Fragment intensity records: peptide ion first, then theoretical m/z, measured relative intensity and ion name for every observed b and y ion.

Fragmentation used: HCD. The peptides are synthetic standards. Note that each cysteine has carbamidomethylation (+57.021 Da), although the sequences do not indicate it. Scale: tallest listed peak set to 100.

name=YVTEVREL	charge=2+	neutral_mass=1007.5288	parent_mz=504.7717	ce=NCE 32
mz INTENSITY Ion
263.139 12 b2
364.187 1 b3
417.246 4 y3
516.314 26 y4
645.357 12 y5
746.404 100 y6
845.473 10 y7

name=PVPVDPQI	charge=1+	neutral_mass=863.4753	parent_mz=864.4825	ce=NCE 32
mz INTENSITY Ion
197.128 22 b2
260.160 11 y2
294.181 7 b3
357.213 100 y3
393.250 6 b4
472.240 26 y4
508.277 20 b5
668.361 62 y6
733.388 3 b7
767.430 3 y7

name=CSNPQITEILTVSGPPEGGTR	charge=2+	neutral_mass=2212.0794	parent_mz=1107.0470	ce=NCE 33
mz INTENSITY Ion
175.119 4 y1
248.070 13 b2
362.113 26 b3
390.210 16 y4
459.166 2 b4
519.252 1 y5
587.224 16 b5
616.305 6 y6
700.308 19 b6
713.358 33 y7
770.379 46 y8
801.356 8 b7
857.411 100 y9
926.494 5 y18++
930.399 10 b8
956.480 32 y10
1043.483 8 b9
1057.527 60 y11
1170.611 51 y12
1283.695 25 y13
1412.738 16 y14
1513.786 39 y15
1626.870 9 y16
1851.981 2 y18

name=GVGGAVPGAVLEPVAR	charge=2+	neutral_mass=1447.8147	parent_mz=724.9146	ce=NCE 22
mz INTENSITY Ion
342.177 18 b5
441.246 59 b6
504.795 14 y10++
538.298 2 b7
554.330 7 y11++
571.320 2 y5
646.870 3 y14++
666.357 3 b9
684.404 4 y6
765.425 2 b10
783.472 4 y7
878.509 1 b11
911.531 2 y9
1007.552 2 b12
1008.584 100 y10
1107.652 4 y11

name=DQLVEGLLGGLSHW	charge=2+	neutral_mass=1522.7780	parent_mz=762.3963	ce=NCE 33
mz INTENSITY Ion
205.097 5 y1
244.093 100 b2
342.156 18 y2
357.177 52 b3
429.188 12 y3
456.245 6 b4
542.272 4 y4
599.294 6 y5
656.315 27 y6
769.399 17 y7
882.483 5 y8
939.505 21 y9
1068.547 24 y10
1167.616 17 y11
1280.700 6 y12